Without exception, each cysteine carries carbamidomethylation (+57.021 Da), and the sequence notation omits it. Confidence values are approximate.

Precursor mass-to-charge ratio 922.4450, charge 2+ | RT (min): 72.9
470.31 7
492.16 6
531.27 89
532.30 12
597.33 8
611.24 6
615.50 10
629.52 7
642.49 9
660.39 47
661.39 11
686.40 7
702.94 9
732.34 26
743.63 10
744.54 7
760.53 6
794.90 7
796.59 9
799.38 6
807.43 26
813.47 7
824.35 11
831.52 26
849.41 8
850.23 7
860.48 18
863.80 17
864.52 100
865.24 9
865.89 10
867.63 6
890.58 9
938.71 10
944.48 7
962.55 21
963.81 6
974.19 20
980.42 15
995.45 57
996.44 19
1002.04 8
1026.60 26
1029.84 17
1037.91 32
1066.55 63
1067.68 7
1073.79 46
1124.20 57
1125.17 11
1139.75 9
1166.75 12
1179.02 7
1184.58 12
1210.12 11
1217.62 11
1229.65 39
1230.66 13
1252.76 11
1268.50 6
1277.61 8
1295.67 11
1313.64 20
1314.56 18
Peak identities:
y5	531.27
y6	660.39
y7	807.43
y8	864.52
y9	995.45
y10	1066.55
y11	1229.65
b8	849.41
b9	980.42
b11	1184.58
b12	1313.64
y15-H2O++	813.47
b6-H2O	597.33
b7-H2O	760.53
b8-H2O	831.52
b9-H2O	962.55
b12-H2O	1295.67
b6 or y11++	615.50
y5 iso1	532.30
y6 iso1	661.39
y9 iso1	996.44
y10 iso1	1067.68
y11 iso1	1230.66
b12 iso1	1314.56
Top hit: VTVSDLYAMGFEPSATR
How sure: 0.90
Mods: none
Calculated monoisotopic mass: 1842.8822 Da
Mass error: -3.7 ppm
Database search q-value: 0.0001

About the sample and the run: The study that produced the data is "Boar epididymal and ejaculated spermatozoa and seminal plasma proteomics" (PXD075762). The sample was obtained from Sus scrofa domesticus. Sample conditions: strain: Pietrain; material: epididymal spermatozoa; health: mature fertile; fraction: gel band 14; extract: SDS extraction, SDS-PAGE in-gel tryptic digest. Proteolysis was carried out with trypsin. Setup: LTQ Orbitrap Velos, CID. The fragment scans are low resolution (about ±0.5 m/z).